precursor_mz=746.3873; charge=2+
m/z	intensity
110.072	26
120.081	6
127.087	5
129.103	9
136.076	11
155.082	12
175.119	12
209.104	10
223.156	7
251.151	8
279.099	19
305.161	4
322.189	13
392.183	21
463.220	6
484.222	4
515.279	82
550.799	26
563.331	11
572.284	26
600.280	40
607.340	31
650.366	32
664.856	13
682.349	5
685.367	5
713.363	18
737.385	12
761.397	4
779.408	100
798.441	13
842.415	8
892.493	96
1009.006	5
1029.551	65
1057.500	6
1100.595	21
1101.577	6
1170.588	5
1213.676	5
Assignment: YDLAHIESGAIFR [high, 99%]
Modifications: none
Calculated monoisotopic mass: 1490.7518 Da
Precursor mass error: +5.5 ppm
Cleavages seen: 11 of 12
From protein: Adenylate kinase (adk, Q72AR0)
Ion assignments:
110.072	26	immonium H
120.081	6	immonium F
127.087	5	?
129.103	9	?
136.076	11	immonium Y
155.082	12	?
175.119	12	y1+
209.104	10	int(AH)
223.156	7	int(HI-CO)
251.151	8	int(HI)
279.099	19	b2+
305.161	4	y2-NH3+
322.189	13	y2+
392.183	21	b3+
463.220	6	b4+
484.222	4	?
515.279	82	y9++
550.799	26	y10++
563.331	11	y5+
572.284	26	a5+
600.280	40	b5+
607.340	31	y11++
650.366	32	y6+
664.856	13	y12++
682.349	5	?
685.367	5	a6+
713.363	18	b6+
737.385	12	precursor-H2O++
761.397	4	y7-H2O+
779.408	100	y7+
798.441	13	?
842.415	8	b7+
892.493	96	y8+
1009.006	5	?
1029.551	65	y9+
1057.500	6	b10+
1100.595	21	y10+
1101.577	6	?
1170.588	5	b11+
1213.676	5	y11+

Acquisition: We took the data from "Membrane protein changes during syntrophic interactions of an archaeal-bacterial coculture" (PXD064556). Species in the dataset: Nitratidesulfovibrio vulgaris str. Hildenborough and Methanococcus maripaludis S2. Recorded for this sample: material: whole cells; medium: CCMA medium, anaerobic, 37 °C; time: stationary phase. Protease: trypsin. How were the spectra acquired? On Orbitrap Exploris 480, using HCD.